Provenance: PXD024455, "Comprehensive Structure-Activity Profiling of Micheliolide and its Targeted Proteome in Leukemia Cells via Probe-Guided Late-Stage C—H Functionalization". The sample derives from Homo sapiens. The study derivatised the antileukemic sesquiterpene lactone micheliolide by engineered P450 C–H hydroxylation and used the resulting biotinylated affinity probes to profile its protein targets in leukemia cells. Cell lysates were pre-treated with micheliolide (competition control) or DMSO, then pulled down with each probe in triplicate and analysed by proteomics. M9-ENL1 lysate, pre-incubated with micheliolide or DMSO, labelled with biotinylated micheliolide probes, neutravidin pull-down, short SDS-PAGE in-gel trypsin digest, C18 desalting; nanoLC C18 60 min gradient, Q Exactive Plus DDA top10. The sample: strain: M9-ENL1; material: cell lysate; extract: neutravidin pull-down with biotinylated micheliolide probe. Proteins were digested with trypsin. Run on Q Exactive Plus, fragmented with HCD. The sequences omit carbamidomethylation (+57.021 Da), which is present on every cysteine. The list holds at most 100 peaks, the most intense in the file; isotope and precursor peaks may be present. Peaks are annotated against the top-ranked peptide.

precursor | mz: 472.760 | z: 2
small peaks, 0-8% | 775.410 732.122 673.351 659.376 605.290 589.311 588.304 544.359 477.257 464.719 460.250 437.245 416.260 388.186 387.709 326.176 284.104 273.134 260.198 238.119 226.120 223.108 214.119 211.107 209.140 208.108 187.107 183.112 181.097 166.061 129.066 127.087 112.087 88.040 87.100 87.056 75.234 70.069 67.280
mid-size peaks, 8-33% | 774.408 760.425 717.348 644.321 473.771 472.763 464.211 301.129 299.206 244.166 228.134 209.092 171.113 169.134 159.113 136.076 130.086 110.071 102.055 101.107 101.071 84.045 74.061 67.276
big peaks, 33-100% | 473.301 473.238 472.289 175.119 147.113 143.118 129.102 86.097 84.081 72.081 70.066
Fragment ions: [(86.097, "imm(L/I)"), (84.081, "imm(K-NH3)"), (72.081, "imm(V)"), (143.118, "a2"), (175.119, "y1"), (84.045, "imm(Q-NH3)"), (171.113, "b2"), (774.408, "y6"), (472.763, "prec(2+)"), (101.071, "imm(Q)"), (101.107, "imm(K)"), (88.040, "imm(D)"), (387.709, "y6(2+)"), (659.376, "y5"), (437.245, "y7(2+)"), (775.410, "y6 13C"), (416.260, "y3"), (544.359, "y4"), (87.100, "imm(L/I) 13C"), (112.087, "imm(R-NH3)")]
Possible peptides:
#1 AVDDKQLR, probability 99%
Chemical formula: C39H69N13O14 | Theoretical neutral mass: 943.5087 Da | Intensity explained: 37% | Source protein: RNA-binding protein 28 (RBM28, Q9NW13) | Position in protein: 497-504 | Residues whose order the peaks leave open: Q6-L7